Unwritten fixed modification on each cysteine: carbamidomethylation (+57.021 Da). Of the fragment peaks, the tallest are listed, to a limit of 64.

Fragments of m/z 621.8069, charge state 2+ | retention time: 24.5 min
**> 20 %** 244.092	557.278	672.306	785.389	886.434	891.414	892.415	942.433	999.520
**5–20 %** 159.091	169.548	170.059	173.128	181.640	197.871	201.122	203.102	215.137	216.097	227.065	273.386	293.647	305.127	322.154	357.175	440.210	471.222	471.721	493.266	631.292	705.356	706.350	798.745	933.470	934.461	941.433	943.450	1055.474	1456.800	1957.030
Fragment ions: 557.278 y5+; 244.092 b2+; 886.434 y8+; 999.520 y9+; 672.306 y6+; 785.389 y7+; 440.210 b4-H2O+; 357.175 b3+; 227.065 b2-NH3+; 216.097 a2+; 215.137 LT internal
Peptide candidates:
* DQLTIDPNGNR (very strong, 99%)
Calculated monoisotopic mass: 1241.6000 Da; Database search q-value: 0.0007; Protein: ATP-dependent bile acid permease (YBT1, P32386); Residues: 683-693

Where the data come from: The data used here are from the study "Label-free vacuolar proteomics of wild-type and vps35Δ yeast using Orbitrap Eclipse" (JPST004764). Species of origin: Saccharomyces cerevisiae. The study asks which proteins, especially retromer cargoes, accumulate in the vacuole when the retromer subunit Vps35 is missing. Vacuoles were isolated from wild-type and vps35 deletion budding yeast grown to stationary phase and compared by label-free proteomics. Sample conditions: strain: BY4741; material: isolated vacuoles; genotype: wild type; time: stationary phase. Digested with trypsin. Acquisition: HCD on Orbitrap Eclipse.